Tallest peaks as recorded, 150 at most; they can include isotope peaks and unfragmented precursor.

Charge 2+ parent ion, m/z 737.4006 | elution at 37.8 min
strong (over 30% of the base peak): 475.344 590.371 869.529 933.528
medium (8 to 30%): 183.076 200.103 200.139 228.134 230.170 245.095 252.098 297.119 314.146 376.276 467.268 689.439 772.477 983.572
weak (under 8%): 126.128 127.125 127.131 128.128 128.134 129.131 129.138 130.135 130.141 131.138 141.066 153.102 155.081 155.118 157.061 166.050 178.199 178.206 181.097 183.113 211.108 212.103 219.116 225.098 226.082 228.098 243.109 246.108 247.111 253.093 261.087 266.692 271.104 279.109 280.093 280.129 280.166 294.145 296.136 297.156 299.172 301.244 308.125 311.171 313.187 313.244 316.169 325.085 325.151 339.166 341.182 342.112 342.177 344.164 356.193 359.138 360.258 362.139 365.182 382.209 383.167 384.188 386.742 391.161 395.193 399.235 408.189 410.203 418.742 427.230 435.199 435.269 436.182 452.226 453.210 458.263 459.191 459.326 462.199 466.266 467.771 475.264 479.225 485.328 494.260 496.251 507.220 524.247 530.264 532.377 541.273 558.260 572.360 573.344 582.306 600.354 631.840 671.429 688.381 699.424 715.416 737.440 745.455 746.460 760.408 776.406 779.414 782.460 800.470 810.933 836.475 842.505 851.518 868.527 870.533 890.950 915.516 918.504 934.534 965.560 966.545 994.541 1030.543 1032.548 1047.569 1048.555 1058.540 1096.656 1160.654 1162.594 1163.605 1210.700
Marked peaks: y1 +K(+229.16) (376.276) | y2 +V (475.344) | y3 +D (590.371) | y4 +V (689.439) | y5 +M(+15.99) (836.475) | y5++ (418.742) | y6 +P (933.528) | y6++ (467.268) | y7 +N (1047.569) | y8 +L (1160.654) | b2 +AQ (200.103) | b3 +N (314.146) | b4 +L (427.230) | b5 +N (541.273) | y3-H2O (572.360) | y3-NH3 (573.344) | y4-H2O (671.429) | y5-CH4SO (772.477) | y5-CH4SO++ (386.742) | y6-CH4SO (869.529) | y6-H2O (915.516) | y6-CH4SO++ (435.269) | y6-H2O++ (458.263) | y7-CH4SO (983.572) | y7-NH3 (1030.543) | y8-CH4SO (1096.656) | y9-CH4SO (1210.700) | b2-NH3 (183.076) | b3-H2O (296.136) | b3-NH3 (297.119) | b4-NH3 (410.203) | b5-NH3 (524.247) | a4 (399.235) | NL-CO internal (200.139) | NP internal (212.103) | M(+15.99)V-CO internal (219.116) | NL internal (228.134) | QN internal (243.109) | PM(+15.99) internal (245.095) | M(+15.99)V internal (247.111) | NLN internal (342.177) | PM(+15.99)V internal (344.164) | QNL internal (356.193) | NPM(+15.99) internal (359.138) | M(+15.99)VD internal (362.139) | PM(+15.99)VD internal (459.191) | PM(+15.99)VDV internal (558.260) | intact tag (230.170) | reporter (126.128) | reporter (127.125) | reporter (127.131) | reporter (128.128) | reporter (128.134) | reporter (129.131) | reporter (129.138) | reporter (130.135) | reporter (130.141) | reporter (131.138) | y6++ isotope (467.771) | y6-CH4SO isotope (870.533) | y6 isotope (934.534)
Peptide matches:
  AQNLNPM(+15.99)VDVK(+229.16)	0.99
Modified residues: oxidation on M7 and a TMT 6/10/11-plex tag on K11
Molecular formula: C60[13C]4H109N16[15N]O20S
Intensity explained: 78%
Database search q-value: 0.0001

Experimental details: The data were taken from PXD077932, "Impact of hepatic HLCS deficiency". Taxonomy: Mus musculus. Sample details: run type: fraction series; material: liver; genotype: Hlcs floxed; time: 24 h fasted; tmt mix: eGFP-injected control and iCre-injected Hlcs liver knockout; fraction: 11. Proteolysis was carried out with trypsin. Setup: Orbitrap Fusion Lumos, HCD.